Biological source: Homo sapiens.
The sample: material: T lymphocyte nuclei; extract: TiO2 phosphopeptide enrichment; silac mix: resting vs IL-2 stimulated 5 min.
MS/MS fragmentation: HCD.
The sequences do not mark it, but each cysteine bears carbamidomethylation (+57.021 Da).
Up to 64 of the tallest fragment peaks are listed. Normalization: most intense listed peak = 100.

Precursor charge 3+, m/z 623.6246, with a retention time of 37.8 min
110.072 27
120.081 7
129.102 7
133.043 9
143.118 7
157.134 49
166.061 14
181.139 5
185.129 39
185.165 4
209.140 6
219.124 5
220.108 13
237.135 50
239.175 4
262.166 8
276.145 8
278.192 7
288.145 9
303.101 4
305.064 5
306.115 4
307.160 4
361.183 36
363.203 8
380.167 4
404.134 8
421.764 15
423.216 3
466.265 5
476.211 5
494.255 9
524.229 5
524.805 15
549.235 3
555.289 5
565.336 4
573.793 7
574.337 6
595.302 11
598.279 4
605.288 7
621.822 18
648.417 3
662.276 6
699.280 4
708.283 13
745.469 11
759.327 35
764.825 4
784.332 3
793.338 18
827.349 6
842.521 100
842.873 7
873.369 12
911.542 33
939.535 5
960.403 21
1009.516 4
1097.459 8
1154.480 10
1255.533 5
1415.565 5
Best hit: ALVGICTGHSNPGEDARD [99%]
Modifications: only the fixed ones
Elemental formula: C75H121N25O29S
Calculated monoisotopic mass: 1867.8483 Da
Precursor error: +2.0 ppm
Cleavages seen: 13 of 17
Residues the ladder does not order: A1-L2, G13-E14, A16-D18
Annotated peaks: imm(H) (110.072); imm(C(cam)) (133.043); a2 (157.134); b2 (185.129); y3 (361.183); y7(2+) (380.167); y4 (476.211); y10(2+) (549.235); y6 (662.276); y13-18(2+) (699.280); y13(2+) (708.283); y7 (759.327); y14(2+) (764.825); y15-18(2+) (784.332); y15(2+) (793.338); y16(2+) (842.873); y8 (873.369); y9 (960.403); y10 (1097.459); y11 (1154.480); y12 (1255.533); y13 (1415.565)